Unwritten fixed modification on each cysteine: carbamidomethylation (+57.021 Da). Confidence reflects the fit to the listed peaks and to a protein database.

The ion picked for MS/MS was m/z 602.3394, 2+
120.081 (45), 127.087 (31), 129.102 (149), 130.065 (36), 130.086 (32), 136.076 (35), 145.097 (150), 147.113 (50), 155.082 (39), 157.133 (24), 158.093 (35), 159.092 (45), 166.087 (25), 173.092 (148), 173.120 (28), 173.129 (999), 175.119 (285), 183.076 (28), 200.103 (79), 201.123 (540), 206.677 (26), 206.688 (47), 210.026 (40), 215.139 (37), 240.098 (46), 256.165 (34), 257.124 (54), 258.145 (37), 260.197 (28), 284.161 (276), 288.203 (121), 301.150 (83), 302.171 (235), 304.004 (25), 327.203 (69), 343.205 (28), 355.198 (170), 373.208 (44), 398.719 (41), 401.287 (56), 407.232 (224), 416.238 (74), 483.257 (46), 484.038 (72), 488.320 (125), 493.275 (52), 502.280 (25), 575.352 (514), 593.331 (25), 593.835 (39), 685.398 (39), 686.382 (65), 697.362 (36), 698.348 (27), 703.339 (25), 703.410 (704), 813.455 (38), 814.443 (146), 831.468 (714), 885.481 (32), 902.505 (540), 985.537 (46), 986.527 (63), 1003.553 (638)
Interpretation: SLTAQQSSLIR
Assignment confidence: 0.99
Mods: none; Elemental formula: C50H90N16O18; Calculated monoisotopic mass: 1202.6619 Da; Matched intensity: 87%; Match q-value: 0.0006; Species: Homo sapiens; Precursor neutral mass: 1202.664 Da; Specificity: one end was not made by the enzyme
Fragment ions: TA-28 internal = 145.097, TA-18 internal = 155.082, y1-17 = 158.093, TA internal = 173.092, a2 = 173.129, y1 = 175.119, AQ internal = 200.103, b2 = 201.123, LT internal = 215.139, QQ internal = 257.124, b3-18 = 284.161, y2 = 288.203, TAQ internal = 301.150, b3 = 302.171, y6-18(2+) = 343.205, b4-18 = 355.198, b4 = 373.208, y3 = 401.287, y7-18(2+) = 407.232, y7(2+) = 416.238, b5-18 = 483.257, y4 = 488.320, y9-18(2+) = 493.275, y9(2+) = 502.280, y5 = 575.352, precursor-18(2+) = 593.331, y6-18 = 685.398, y6-17 = 686.382, b7-18 = 698.348, y6 = 703.410, y7-18 = 813.455, y7-17 = 814.443, y7 = 831.468, y8-17 = 885.481, y8 = 902.505, y9-18 = 985.537, y9-17 = 986.527, y9 = 1003.553

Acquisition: The material is from Homo sapiens. Sample details: material: oocyte (single cell); time: germinal vesicle stage; treatment: none (immature). The sample was digested using trypsin. The fragmentation method was HCD, and the measurements were made on Q Exactive HF.